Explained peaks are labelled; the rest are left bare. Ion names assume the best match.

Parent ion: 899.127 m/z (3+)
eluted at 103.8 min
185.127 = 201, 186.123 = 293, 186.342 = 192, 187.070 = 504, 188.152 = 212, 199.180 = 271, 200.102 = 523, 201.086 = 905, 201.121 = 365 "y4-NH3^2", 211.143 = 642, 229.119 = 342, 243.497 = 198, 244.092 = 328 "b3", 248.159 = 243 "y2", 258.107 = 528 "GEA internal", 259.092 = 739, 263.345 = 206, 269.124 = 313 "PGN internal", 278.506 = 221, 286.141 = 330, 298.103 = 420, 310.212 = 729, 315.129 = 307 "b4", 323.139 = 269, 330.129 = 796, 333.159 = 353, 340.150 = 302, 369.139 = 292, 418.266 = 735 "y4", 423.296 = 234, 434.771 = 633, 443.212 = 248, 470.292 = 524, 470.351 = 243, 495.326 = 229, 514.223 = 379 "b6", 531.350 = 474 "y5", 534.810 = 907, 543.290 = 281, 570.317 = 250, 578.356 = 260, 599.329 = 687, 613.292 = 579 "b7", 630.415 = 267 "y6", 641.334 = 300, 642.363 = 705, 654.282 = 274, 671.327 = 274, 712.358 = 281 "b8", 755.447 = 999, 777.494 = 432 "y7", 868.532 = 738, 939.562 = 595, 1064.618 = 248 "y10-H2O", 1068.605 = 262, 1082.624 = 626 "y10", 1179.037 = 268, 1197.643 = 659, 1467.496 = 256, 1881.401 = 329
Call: GGEAQAVVSPGNTGASMVASFFVLGLTK (probable, 90%)
Modified residues: none | Theoretical neutral mass: 2694.3687 Da

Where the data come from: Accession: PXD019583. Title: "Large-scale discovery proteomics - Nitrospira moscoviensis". Species of origin: Nitrospira moscoviensis. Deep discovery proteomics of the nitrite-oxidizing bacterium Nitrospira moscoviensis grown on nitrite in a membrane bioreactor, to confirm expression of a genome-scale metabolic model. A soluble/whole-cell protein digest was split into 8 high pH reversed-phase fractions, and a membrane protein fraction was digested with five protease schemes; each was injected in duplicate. The sample: run type: fraction series; strain: M-1; genome: NZ_CP011801.1; material: cells; medium: NOB mineral salts medium with nitrite; setting: membrane bioreactor, steady state; extract: soluble protein fraction, high pH reversed-phase fractionated; fraction: high pH fraction 2. Cleavage enzyme: trypsin. For these measurements the instrument was Q Exactive.